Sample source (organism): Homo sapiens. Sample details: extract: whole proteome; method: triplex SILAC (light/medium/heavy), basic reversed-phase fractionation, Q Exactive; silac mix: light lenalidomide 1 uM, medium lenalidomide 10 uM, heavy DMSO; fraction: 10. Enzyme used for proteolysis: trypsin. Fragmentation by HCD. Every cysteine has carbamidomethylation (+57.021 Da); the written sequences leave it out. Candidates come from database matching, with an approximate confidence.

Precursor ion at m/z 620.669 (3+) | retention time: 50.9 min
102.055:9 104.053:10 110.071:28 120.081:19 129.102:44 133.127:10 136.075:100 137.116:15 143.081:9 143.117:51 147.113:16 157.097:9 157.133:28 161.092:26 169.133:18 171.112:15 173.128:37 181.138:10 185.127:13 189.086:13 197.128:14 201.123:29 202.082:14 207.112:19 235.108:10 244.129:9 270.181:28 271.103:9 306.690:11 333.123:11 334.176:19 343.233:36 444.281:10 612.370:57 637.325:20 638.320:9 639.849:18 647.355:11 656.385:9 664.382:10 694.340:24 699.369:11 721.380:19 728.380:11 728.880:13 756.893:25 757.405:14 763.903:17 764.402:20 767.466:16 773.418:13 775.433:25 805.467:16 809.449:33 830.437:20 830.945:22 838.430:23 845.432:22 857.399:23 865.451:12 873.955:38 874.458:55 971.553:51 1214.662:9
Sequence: ISNSMLDKPVYPATPVK
Posterior probability: 99%
Modifications: none
Molecular formula: C84H138N20O25S
Monoisotopic mass: 1858.9863 Da
Matched intensity: 44%
Bond coverage: 10 of 16
Protein's organism: Homo sapiens
Observed mass: 1858.985 Da
Order not fixed by the main ion series: S4-M5, L6-K8, P9-V10, P12-A13, P15-V16
Marked peaks: 104.053: immonium M, 129.102: y(1)-H2O, 136.075: immonium Y, 147.113: y(1), 173.128: a(2), 201.123: b(2), 306.690: y(6)++, 333.123: int(NSM), 343.233: y(3), 444.281: y(4), 612.370: y(6), 664.382: y(12)++, 773.418: y(14)++, 775.433: y(7), 830.437: y(15)++, 830.945: y(15)++ isotope, 873.955: y(16)++, 874.458: y(16)++ isotope, 971.553: y(9)